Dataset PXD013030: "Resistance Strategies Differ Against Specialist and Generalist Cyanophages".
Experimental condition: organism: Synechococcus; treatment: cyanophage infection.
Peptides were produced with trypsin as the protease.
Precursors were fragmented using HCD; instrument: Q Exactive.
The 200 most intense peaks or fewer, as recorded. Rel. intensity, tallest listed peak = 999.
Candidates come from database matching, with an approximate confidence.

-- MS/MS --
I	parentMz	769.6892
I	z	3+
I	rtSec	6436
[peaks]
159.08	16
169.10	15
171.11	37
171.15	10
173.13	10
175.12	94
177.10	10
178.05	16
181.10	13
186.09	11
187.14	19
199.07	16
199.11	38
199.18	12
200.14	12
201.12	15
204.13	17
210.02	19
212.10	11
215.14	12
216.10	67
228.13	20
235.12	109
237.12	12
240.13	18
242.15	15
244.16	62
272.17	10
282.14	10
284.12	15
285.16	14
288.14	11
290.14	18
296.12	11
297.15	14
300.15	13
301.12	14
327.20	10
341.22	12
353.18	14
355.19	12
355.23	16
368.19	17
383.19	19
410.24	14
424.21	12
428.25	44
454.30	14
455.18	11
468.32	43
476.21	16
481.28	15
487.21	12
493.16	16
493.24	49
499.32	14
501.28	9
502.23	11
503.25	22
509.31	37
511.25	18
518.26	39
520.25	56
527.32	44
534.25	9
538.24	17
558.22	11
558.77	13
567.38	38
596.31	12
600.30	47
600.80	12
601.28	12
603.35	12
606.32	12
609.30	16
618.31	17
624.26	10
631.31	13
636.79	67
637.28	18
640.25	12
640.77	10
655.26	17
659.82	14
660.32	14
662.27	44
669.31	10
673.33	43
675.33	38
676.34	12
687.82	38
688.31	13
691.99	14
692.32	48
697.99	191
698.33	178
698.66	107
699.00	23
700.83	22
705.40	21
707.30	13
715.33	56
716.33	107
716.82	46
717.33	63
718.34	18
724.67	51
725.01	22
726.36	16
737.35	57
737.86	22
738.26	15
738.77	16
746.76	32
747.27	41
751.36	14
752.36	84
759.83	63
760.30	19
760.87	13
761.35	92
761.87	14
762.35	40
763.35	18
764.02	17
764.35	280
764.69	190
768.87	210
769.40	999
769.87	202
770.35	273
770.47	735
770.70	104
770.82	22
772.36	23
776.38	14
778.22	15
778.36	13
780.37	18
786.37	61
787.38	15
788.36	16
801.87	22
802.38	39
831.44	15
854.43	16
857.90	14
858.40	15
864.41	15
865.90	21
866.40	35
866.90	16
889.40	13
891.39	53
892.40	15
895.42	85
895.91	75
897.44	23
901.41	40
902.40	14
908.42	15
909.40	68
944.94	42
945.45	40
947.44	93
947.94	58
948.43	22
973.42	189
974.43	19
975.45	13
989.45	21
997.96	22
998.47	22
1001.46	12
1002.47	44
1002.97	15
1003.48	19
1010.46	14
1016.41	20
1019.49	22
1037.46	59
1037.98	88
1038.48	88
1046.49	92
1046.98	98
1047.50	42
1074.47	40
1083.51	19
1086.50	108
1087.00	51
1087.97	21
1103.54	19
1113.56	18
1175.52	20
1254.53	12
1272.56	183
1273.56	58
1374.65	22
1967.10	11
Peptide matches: {"TNPTYQEVC(+57.02)TGTTGH(+57.02)TEVVR": 0.55, "TNPTYQEVC(+57.02)TGTTGHTE(+57.02)VVR": 0.15}
Localization is not certain.
Observed mass: 2306.046 Da
Identified fragments under the best match: 175.12 (y1); 603.35 (y5); 854.43 (y7); 1113.56 (y10); 1374.65 (y12); 687.82 (y12++); 737.35 (y13++); 801.87 (y14++); 865.90 (y15++); 947.44 (y16++); 997.96 (y17++); 1046.49 (y18++); 697.99 (y18+++); 216.10 (b2); 989.45 (y17-NH3++); 1037.46 (y18-H2O++); 1037.98 (y18-NH3++); 199.07 (b2-NH3); 296.12 (b3-NH3); 285.16 (a3); 764.02 (parent-NH3+++); 698.33 (y18+++ isotope); 698.66 (y18+++ 2nd isotope); 699.00 (y18+++ 3rd isotope); 737.86 (y13++ isotope); 802.38 (y14++ isotope); 866.40 (y15++ isotope); 866.90 (y15++ 2nd isotope); 947.94 (y16++ isotope); 948.43 (y16++ 2nd isotope); 1038.48 (y18-NH3++ isotope)